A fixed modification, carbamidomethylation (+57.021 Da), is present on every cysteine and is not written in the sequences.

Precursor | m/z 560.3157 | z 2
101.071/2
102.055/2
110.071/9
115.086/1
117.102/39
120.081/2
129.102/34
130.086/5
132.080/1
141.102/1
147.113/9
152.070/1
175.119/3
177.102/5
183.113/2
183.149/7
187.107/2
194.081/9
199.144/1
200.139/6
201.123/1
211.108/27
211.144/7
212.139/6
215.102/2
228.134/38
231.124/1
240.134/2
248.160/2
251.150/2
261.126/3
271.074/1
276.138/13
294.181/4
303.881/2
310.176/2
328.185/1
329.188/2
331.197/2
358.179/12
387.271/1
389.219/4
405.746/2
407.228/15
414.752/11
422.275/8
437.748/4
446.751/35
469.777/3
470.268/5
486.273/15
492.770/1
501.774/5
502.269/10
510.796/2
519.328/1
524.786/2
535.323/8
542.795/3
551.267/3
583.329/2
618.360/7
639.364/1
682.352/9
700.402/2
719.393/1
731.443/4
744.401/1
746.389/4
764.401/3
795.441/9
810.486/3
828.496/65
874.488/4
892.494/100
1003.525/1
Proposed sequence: VQPLM[Oxidation]KPYK
Match confidence: very strong, 99%
Theoretical neutral mass: 1118.6158 Da
Precursor error: +0.9 ppm
Explained intensity: 74%
Backbone bonds with an ion: 7 of 8
Protein match: Ryanodine receptor 2 (RYR2, Q92736)
Species: Homo sapiens
Neutral mass: 1118.617 Da
Residues the ladder does not order: V1-Q2
Ion assignments: 101.071 [imm Q] | 129.102 [y1-H2O] | 130.086 [y1-NH3] | 147.113 [y1] | 183.149 [internal PL-CO] | 200.139 [a2] | 211.108 [b2-NH3] | 211.144 [internal PL] | 228.134 [b2] | 261.126 [internal LM[Oxidation]] | 276.138 [internal M[Oxidation]K] | 310.176 [y2] | 358.179 [internal PLM[Oxidation]] | 389.219 [y3-H2O] | 407.228 [y3] | 414.752 [y7-CH4SO++] | 446.751 [y7++] | 486.273 [internal PLM[Oxidation]K] | 502.269 [y8-NH3++] | 535.323 [y4] | 583.329 [internal PLM[Oxidation]KP] | 618.360 [y5-CH4SO] | 682.352 [y5] | 731.443 [y6-CH4SO] | 746.389 [internal PLM[Oxidation]KPY] | 795.441 [y6] | 828.496 [y7-CH4SO] | 892.494 [y7] | 1003.525 [y8-NH3]

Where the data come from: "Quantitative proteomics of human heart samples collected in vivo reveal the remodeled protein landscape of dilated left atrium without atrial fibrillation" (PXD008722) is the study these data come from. Sample source (organism): Homo sapiens. Conditions of this sample: material: right atrium biopsy; clinical group: mitral valve regurgitation; fraction: 1. The proteins were cleaved with trypsin. Instrument and fragmentation method: Q Exactive, HCD.